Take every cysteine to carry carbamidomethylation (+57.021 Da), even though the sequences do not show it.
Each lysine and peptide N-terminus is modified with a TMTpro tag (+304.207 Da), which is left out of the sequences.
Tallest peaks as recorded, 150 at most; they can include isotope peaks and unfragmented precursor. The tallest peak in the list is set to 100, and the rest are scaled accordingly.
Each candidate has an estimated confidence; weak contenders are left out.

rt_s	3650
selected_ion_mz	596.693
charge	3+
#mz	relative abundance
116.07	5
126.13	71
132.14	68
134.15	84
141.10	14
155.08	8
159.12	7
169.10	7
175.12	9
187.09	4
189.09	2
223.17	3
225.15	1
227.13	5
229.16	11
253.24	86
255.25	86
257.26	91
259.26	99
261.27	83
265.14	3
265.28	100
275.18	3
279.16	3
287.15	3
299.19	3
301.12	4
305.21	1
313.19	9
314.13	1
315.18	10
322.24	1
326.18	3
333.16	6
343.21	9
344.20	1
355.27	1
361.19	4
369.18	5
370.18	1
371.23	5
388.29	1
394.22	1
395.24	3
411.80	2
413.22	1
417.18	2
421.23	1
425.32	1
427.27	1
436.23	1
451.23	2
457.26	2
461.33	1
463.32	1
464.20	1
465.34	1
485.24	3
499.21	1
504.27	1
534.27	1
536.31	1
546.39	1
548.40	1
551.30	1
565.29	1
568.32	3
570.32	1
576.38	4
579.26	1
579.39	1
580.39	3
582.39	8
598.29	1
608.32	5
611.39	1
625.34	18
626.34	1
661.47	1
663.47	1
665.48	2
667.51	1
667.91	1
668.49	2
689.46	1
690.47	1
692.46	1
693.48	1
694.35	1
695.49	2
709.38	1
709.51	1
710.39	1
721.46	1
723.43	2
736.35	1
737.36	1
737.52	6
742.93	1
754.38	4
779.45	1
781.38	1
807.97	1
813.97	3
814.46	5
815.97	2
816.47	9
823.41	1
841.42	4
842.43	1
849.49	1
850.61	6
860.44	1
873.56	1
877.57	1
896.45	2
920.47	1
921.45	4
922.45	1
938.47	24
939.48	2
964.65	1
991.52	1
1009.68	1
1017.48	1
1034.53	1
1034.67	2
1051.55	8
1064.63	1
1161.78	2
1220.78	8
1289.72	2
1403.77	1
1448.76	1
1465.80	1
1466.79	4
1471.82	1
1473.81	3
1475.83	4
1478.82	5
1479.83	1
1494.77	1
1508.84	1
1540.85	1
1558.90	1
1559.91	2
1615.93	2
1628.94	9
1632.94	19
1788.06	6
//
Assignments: 126.13 = reporter ion, 132.14 = reporter ion, 134.15 = reporter ion, 175.12 = y1, 326.18 = y3-NH3, 343.21 = y3, 369.18 = y7-NH3(2+), 551.30 = y5-NH3, 568.32 = y5, 608.32 = y6-NH3, 625.34 = y6, 626.34 = y6 isotope, 709.51 = a1, 723.43 = b8(2+), 737.52 = b1, 754.38 = y7, 823.41 = y8-H2O, 841.42 = y8, 842.43 = y8 isotope, 850.61 = b2, 920.47 = y9-H2O, 921.45 = y9-NH3, 922.45 = y9-NH3 isotope, 938.47 = y9, 939.48 = y9 isotope, 1034.53 = y10-NH3, 1034.67 = b4, 1051.55 = y10, 1788.06 = parent
Proposed sequence: KLPSEGPQPAR - highly likely
Molecular formula: C67[13C]14H136N18[15N]4O22; Monoisotopic mass: 1787.0551 Da; Explained intensity: 29%; Cleavages seen: 8 of 10; From protein: Flavin reductase (NADPH) (Blvrb, A0A9J7JXS9); Neutral mass: 1787.057 Da

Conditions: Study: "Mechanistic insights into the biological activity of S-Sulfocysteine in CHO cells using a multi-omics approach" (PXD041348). Organism(s): Cricetulus griseus. Sample details: run type: fraction series; strain: CHO-K1 GS; material: cells; extract: tryptic peptides, high pH reversed-phase fraction; fraction: fraction 3. Digestion protease: trypsin. Instrument used: timsTOF Pro.